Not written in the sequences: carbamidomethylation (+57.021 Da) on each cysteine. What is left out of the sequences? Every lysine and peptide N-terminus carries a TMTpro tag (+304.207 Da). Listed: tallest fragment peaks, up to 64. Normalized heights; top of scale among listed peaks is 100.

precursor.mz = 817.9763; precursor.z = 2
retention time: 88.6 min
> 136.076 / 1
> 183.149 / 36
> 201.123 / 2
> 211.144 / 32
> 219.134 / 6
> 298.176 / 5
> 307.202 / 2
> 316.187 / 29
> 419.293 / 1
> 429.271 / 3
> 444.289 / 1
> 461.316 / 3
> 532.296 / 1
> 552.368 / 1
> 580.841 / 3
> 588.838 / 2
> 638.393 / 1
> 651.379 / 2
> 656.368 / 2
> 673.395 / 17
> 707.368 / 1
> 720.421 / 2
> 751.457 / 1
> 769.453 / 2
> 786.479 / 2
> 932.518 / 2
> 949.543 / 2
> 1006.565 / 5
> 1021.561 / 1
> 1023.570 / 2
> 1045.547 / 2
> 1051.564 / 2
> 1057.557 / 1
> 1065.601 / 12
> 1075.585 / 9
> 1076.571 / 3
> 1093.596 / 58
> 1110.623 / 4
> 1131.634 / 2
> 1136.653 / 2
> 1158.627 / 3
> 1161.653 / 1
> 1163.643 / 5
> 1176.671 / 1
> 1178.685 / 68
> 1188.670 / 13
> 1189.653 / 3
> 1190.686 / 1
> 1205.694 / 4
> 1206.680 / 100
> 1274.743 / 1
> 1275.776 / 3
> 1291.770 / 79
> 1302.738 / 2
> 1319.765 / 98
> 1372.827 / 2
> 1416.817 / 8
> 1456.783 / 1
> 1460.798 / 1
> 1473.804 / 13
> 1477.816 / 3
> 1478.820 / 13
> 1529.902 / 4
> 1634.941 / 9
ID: RPDLYGSLLPLS [0.99]
Precursor error: +1.0 ppm
Explained intensity: 88%
Backbone bonds with an ion: 10 of 11
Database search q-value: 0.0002
From protein: Deaminated glutathione amidase (Nit1, Q7TQ94)
Position in protein: 316-327
Taxon: Rattus norvegicus
Neutral mass: 1633.938 Da
Stretches of unproven order: P2-D3
Interpreted peaks:
- 219.134: y2
- 316.187: y3
- 429.271: y4
- 461.316: b1
- 673.395: b3
- 786.479: b4
- 949.543: b5
- 1006.565: b6
- 1093.596: b7
- 1206.680: b8
- 1319.765: b9
- 1416.817: b10
- 1529.902: b11
- 201.123: y2-H2O
- 298.176: y3-H2O
- 656.368: b3-NH3
- 769.453: b4-NH3
- 932.518: b5-NH3
- 1075.585: b7-H2O
- 1076.571: b7-NH3
- 1188.670: b8-H2O
- 1189.653: b8-NH3
- 1302.738: b9-NH3
- 651.379: b9-H2O²⁺
- 1065.601: a7
- 1178.685: a8
- 1291.770: a9
- 1634.941: precursor
- 183.149: internal LP-CO
- 211.144: internal LP
- 136.076: Y immonium

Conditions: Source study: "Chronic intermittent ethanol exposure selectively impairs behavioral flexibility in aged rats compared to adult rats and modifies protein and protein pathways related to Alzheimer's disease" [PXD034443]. Organism of origin: Rattus norvegicus. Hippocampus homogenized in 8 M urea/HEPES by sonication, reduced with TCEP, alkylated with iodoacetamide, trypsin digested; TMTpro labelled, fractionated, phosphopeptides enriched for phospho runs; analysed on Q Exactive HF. Conditions of this sample: material: hippocampus; time: young adult (8 weeks old at start); tmt mix: ethanol gavage and water gavage rats; fraction: 11. Digestion protease: trypsin. Acquisition was done on Q Exactive HF.